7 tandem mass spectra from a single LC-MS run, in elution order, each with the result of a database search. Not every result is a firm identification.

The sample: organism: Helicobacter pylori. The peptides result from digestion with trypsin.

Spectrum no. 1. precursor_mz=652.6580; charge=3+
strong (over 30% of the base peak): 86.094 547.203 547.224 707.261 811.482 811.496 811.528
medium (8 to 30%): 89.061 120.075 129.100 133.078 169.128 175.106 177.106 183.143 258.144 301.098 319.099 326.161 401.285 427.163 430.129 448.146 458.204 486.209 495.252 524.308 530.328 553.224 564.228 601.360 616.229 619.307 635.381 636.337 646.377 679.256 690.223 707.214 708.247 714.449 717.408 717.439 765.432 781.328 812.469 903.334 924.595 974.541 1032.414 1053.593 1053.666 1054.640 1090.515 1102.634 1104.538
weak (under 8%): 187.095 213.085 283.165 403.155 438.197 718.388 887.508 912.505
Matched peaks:
- 86.094: immonium L/I
- 301.098: b2-18
- 401.285: y3
- 448.146: b3
- 524.308: internal PLAEL
- 530.328: y4
- 547.224: b4
- 601.360: y5
- 679.256: a5
- 707.261: b5
- 714.449: y6
- 811.496: y7
- 924.595: y8
- 1032.414: b8
Plausible peptides:
1. [Carbamidomethyl]-C[Carbamidomethyl]TEVC[Carbamidomethyl]PVEIPLAELIR	75%

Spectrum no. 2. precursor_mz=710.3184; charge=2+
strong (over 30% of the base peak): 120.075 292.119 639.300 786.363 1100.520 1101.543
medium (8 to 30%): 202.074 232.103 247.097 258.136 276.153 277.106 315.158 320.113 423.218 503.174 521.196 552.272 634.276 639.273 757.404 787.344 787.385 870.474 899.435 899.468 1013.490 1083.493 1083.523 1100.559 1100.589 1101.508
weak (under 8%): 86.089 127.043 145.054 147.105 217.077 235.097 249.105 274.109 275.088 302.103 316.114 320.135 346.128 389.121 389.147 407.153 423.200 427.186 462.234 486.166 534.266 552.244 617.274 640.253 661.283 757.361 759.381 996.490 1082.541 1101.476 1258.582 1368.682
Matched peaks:
- 276.153: y2
- 389.147: b3-18
- 407.153: b3
- 423.218: y3
- 462.234: internal FSNL
- 521.196: b4
- 552.272: y4
- 634.276: b5
- 639.300: y5
- 786.363: y6
- 899.435: y7
- 1013.490: y8
- 1083.493: y9-17
- 1100.520: y9
Plausible peptides:
1. [Carbamidomethyl]-DFSNLFSEFEK	65%
2. D[Carbamidomethyl]FSNLFSEFEK	10%

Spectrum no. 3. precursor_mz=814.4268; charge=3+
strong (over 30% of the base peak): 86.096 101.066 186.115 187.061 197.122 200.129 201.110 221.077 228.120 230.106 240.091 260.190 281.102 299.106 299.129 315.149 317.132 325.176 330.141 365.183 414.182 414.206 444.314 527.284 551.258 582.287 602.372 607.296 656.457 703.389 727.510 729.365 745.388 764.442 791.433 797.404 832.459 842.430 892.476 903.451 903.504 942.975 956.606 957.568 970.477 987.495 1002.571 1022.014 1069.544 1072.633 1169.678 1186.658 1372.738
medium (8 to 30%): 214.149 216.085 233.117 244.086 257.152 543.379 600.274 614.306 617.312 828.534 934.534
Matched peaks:
- 86.096: immonium L/I
- 214.149: y4-17(2+)
- 414.206: b4
- 444.314: y4
- 527.284: b5
- 543.379: y5
- 614.306: b6
- 656.457: y6
- 727.510: y7
- 791.433: y15-18(2+)
- 842.430: b8
- 956.606: y9
- 970.477: b9
- 1069.544: b10
- 1186.658: y11
- 1372.738: y13
Plausible peptides:
1. [Carbamidomethyl]-GLGEISVEQVDADDTQALVALIK	40%
2. GLGE[Carbamidomethyl]ISVEQVDADDTQALVALIK	15%

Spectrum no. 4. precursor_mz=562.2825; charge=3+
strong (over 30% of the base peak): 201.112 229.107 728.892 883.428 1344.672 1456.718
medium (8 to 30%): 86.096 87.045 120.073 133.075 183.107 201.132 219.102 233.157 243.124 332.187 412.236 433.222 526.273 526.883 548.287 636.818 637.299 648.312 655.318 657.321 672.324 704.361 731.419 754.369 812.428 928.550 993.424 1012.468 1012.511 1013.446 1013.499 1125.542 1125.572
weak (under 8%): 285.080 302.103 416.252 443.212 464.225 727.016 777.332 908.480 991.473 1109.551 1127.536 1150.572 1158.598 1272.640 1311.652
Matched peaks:
- 86.096: immonium L/I
- 412.236: y3
- 526.273: y4
- 636.818: y10(2+)
- 637.299: y5-18
- 655.318: y5
- 672.324: y11(2+)
- 754.369: y6
- 883.428: y7
- 1012.468: y8
- 1125.542: y9
- 1272.640: y10
- 1456.718: y12
Plausible peptides:
1. DILAFLEEVENH[Carbamidomethyl]AK	65%
2. DILAFLEEVENHAK[Carbamidomethyl]	10%

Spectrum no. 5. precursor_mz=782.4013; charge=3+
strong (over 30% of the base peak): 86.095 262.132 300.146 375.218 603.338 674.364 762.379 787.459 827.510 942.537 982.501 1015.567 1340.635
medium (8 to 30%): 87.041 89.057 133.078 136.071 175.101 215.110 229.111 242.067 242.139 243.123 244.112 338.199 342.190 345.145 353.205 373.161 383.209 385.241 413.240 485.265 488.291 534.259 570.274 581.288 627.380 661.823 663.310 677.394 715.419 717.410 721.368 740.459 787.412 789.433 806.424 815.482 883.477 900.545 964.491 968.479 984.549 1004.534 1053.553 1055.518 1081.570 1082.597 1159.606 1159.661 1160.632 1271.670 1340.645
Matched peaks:
- 86.095: immonium L/I
- 375.218: y3
- 413.240: internal DLLA
- 603.338: y5
- 674.364: y6
- 787.459: y7
- 900.545: y8
- 1015.567: y9
- 1159.606: y11
Plausible peptides:
1. [Carbamidomethyl]-IQLDMVSWGVGSDLLADIIDK	30%

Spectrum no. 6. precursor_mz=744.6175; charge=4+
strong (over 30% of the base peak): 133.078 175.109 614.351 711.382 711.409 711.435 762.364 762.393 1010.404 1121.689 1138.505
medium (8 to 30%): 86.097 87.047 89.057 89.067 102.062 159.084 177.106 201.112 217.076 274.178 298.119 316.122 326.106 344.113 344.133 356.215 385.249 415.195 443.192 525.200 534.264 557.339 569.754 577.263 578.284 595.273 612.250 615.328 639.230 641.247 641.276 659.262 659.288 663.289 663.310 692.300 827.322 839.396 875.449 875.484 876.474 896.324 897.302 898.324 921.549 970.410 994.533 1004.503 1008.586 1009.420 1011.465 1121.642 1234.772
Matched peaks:
- 86.097: immonium L/I
- 344.133: b3
- 356.215: y7(2+)
- 385.249: y3
- 443.192: b4
- 557.339: y5
- 614.351: y6
- 659.262: b6
- 711.409: y7
- 921.549: y9
- 1008.586: y10
- 1121.689: y11
- 1234.772: y12
Plausible peptides:
1. C[Pyro-carbamidomethyl]SIVDTWWQTETGGHIISPLPGATPIR	35%

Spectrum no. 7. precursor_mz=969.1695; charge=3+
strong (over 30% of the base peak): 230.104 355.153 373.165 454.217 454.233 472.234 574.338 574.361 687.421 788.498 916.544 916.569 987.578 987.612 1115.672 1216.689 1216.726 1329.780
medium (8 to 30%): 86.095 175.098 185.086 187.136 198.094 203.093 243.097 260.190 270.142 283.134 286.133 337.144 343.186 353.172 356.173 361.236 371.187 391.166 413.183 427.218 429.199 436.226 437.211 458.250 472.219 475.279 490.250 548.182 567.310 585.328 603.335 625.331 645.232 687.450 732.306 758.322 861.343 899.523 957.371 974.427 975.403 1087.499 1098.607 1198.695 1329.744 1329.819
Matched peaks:
- 86.095: immonium L/I
- 373.165: b4-18
- 472.234: b5-18
- 475.279: y4
- 490.250: b5
- 574.361: y5
- 585.328: b6-18
- 603.335: b6
- 687.450: y6
- 788.498: y7
- 899.523: y8-17
- 916.544: y8
- 987.578: y9
- 1098.607: y10-17
- 1198.695: y11-18
- 1216.689: y11
- 1329.780: y12
Plausible peptides:
1. TTTSVIDTTNDAQNLLTQAQTIVNTLK at M+1	55%
2. TTTSVIDTTNDAQN[Deamidated]LLTQAQTIVNTLK	15%
3. TTTSVIDTTN[Deamidated]DAQNLLTQAQTIVNTLK	15%
4. TTTSVIDTTNDAQ[Deamidated]NLLTQAQTIVNTLK	5%